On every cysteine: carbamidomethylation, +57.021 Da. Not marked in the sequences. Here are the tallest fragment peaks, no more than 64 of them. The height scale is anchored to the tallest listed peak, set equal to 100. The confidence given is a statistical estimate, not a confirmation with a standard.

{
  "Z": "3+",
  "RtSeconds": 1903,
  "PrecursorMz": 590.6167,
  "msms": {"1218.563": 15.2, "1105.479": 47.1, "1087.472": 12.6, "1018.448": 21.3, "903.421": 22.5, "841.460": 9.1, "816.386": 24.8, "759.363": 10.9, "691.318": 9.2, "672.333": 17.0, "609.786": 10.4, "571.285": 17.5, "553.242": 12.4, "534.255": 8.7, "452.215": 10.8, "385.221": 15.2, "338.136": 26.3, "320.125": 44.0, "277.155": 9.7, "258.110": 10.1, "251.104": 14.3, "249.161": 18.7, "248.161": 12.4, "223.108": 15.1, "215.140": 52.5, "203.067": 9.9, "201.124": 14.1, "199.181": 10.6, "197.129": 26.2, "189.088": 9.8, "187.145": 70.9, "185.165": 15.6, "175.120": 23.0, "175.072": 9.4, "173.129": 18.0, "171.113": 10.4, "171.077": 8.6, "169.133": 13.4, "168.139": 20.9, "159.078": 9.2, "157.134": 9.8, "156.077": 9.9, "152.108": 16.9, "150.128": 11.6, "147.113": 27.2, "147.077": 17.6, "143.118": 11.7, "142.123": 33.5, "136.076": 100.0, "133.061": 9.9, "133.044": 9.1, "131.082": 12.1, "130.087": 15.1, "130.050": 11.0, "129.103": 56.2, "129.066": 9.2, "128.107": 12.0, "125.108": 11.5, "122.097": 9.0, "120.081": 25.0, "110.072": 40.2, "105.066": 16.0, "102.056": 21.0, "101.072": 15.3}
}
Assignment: LTSSYLSDSGSTGEHTK, probability 99%
Molecular formula: C73H116N20O31 | Theoretical neutral mass: 1768.8115 Da | Mass error: +9.4 ppm | Share of listed intensity explained: 73% | Taxon: Homo sapiens | Measured neutral mass: 1768.828 Da | Termini: one end was not made by the enzyme | Order taken from the database: L1-T2, G13-E14
What each peak is:
- immonium Y, 136.08
- a2, 187.15
- y1-H2O, 129.10
- b2, 215.14
- y11, 1105.48
- internal SSY-H2O, 320.13
- immonium H, 110.07
- y1, 147.11
- internal SSY, 338.14
- b2-H2O, 197.13
- y8, 816.39
- y9, 903.42
- y10, 1018.45
- immonium E, 102.06
- internal YL-CO, 249.16
- internal LS-CO, 173.13
- internal SS-CO, 147.08
- y5, 571.29
- y6, 672.33
- y12, 1218.56
- y3, 385.22
- internal SY-CO, 223.11
- y1-NH3, 130.09
- internal SY, 251.10
- internal LS, 201.12
- y11-H2O, 1087.47
- y2, 248.16
- y11(2+), 553.24
- internal TG-CO, 131.08
- y7, 759.36
- y9(2+), 452.22
- y12(2+), 609.79
- internal SD, 203.07
- internal TS, 189.09
- internal YL, 277.16
- internal SS, 175.07
- internal TG, 159.08
- y13(2+), 691.32
- b5-H2O, 534.26
- internal TS-H2O, 171.08

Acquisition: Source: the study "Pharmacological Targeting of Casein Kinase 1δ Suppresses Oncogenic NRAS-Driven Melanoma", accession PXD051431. Taxon: Homo sapiens. Experimental condition: strain: SK-MEL-103; material: cells; treatment: bait: FLAG-S-NRAS Q61R; extract: tandem affinity purification (anti-FLAG then S-protein). Enzymatic digestion was performed using trypsin. Instrument: Q Exactive, HCD.